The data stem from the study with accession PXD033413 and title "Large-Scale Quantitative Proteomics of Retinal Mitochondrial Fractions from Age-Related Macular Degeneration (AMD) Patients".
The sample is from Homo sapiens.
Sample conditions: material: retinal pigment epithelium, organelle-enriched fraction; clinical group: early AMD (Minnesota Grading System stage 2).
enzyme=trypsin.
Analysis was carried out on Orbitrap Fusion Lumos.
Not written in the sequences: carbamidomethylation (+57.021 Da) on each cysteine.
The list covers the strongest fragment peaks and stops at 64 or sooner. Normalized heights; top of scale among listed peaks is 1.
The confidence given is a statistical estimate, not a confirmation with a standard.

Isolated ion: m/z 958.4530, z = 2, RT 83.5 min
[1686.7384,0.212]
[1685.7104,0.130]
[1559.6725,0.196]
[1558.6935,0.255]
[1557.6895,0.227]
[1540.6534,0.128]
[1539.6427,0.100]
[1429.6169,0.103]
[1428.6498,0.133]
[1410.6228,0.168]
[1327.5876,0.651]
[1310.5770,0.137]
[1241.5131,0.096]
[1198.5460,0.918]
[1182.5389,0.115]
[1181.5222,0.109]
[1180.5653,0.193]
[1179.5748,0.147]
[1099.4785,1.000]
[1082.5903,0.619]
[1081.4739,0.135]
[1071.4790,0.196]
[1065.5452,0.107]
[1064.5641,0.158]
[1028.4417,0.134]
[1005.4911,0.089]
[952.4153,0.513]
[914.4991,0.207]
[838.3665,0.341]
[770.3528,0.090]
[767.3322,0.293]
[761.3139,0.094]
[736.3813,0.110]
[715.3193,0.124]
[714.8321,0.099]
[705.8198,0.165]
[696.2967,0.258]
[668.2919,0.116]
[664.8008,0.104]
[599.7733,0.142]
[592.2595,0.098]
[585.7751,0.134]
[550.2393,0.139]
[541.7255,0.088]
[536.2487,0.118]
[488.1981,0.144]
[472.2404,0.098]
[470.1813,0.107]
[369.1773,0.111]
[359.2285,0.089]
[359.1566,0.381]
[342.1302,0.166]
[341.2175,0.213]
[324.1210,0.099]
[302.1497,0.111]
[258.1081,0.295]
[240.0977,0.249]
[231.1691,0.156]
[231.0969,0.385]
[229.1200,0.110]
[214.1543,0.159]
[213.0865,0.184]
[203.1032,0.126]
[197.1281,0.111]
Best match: GIDSEGHAANFVETEQIV
Est. probability: 99%
Elemental formula: C82H126N22O31
Calculated monoisotopic mass: 1914.8959 Da
Precursor mass error: -2.3 ppm
Bond coverage: 10 of 17
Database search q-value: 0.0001
Taxon: Homo sapiens
Observed mass: 1914.891 Da
Peptide ends: one end was not made by the enzyme
Labelled peaks: {"203.1032": "ET-CO internal", "213.0865": "ET-H2O internal", "229.1200": "ID internal", "231.0969": "ET internal", "231.1691": "y2", "240.0977": "EQ-H2O internal", "258.1081": "EQ internal", "341.2175": "y3-H2O", "359.1566": "TEQ internal", "359.2285": "y3", "472.2404": "TEQI internal", "488.1981": "ETEQ internal", "541.7255": "b11-NH3++", "550.2393": "b11++", "599.7733": "b12++", "696.2967": "b7", "705.8198": "b14-H2O++", "714.8321": "b14++", "767.3322": "b8", "770.3528": "b15-H2O++", "838.3665": "b9", "952.4153": "b10", "1071.4790": "a11", "1081.4739": "b11-H2O", "1099.4785": "b11", "1181.5222": "b12-NH3", "1198.5460": "b12", "1310.5770": "b13-NH3", "1327.5876": "b13", "1410.6228": "b14-H2O", "1428.6498": "b14", "1539.6427": "b15-H2O", "1540.6534": "b15-NH3", "1557.6895": "b15", "1558.6935": "b15 isotope", "1685.7104": "b16"}